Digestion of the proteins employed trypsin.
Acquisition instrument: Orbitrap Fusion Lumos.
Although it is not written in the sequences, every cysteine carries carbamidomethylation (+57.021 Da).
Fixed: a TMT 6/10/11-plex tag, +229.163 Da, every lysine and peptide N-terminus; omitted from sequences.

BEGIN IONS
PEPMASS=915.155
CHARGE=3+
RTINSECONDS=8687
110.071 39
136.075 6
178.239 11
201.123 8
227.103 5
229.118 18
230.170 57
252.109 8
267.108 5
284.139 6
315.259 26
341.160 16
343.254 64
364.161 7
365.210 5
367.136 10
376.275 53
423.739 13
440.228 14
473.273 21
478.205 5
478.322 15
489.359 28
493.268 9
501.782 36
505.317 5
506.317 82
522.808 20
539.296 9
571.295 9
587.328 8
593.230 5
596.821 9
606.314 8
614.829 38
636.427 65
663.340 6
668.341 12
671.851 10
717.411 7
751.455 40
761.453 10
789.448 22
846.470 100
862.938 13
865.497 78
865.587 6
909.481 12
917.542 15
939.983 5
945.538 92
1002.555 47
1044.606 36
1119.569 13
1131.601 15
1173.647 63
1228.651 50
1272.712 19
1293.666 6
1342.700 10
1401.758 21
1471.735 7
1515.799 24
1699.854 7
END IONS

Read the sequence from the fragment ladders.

In neutral form, the 3+ precursor at m/z 915.155 has a mass of 2742.443 Da.

y series, C-terminal end first, starting from the mass of water plus a proton (19.018):
y1 376.275: +357.257 = K(+229.16)
y2 489.359: +113.084 = L/I
y3 636.427: +147.068 = F
y4 751.455: +115.028 = D
y5 865.497: +114.042 = N
y6 1002.555: +137.058 = H
y7 1131.601: +129.046 = E
y8 1228.651: +97.050 = P
y9 1342.700: +114.049 = N
y10 1471.735: +129.035 = E
y12 1699.854: +228.119 = possibly D + L/I, or E + V
Last y ion to MH+: 1043.60 = a gap (residues unknown)

The b series goes from the N-terminus, and its starting value is a proton (1.007):
b1 343.254: +342.247 = L/I with the terminal +229.16
b2 506.317: +163.063 = Y
b4 789.448: +283.131 = possibly P + W
b5 846.470: +57.022 = G
b6 945.538: +99.068 = V
b7 1044.606: +99.068 = V
b8 1173.647: +129.041 = E
b9 1272.712: +99.065 = V
b10 1401.758: +129.046 = E
b11 1515.799: +114.041 = N

From these steps alone: LY[283.131]GVVEVENPEHNDFLK. Read L as L or I.

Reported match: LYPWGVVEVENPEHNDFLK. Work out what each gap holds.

- PW: calculated 283.132, observed 283.131
Whole peptide: calculated 2742.442 Da, measured 2742.443.

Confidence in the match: 99%
Fragment ions:
110.07 → immonium H
136.08 → immonium Y
201.12 → int(VE-CO)
227.10 → int(PE)
229.12 → int(VE)
230.17 → cleaved tag
252.11 → int(HN)
267.11 → int(EH)
284.14 → int(PW)
315.26 → a1
341.16 → int(PWG)
343.25 → b1
364.16 → int(PEH)
367.14 → int(HND)
376.28 → y1
440.23 → int(PWGV)
478.21 → int(NPEH)
478.32 → a2
489.36 → y2
493.27 → y6-NH3(2+)
501.78 → y6(2+)
506.32 → b2
539.30 → int(PWGVV)
593.23 → int(PEHND)
606.31 → y8-NH3(2+)
614.83 → y8(2+)
636.43 → y3
663.34 → y9-NH3(2+)
668.34 → int(PWGVVE)
671.85 → y9(2+)
751.46 → y4
761.45 → a4
789.45 → b4
846.47 → b5
865.50 → y5
909.48 → parent-NH3(3+)
917.54 → a6
939.98 → b14(2+)
945.54 → b6
1002.56 → y6
1044.61 → b7
1119.57 → y17(2+)
1131.60 → y7
1173.65 → b8
1228.65 → y8
1272.71 → b9
1342.70 → y9
1401.76 → b10
1471.74 → y10
1515.80 → b11
1699.85 → y12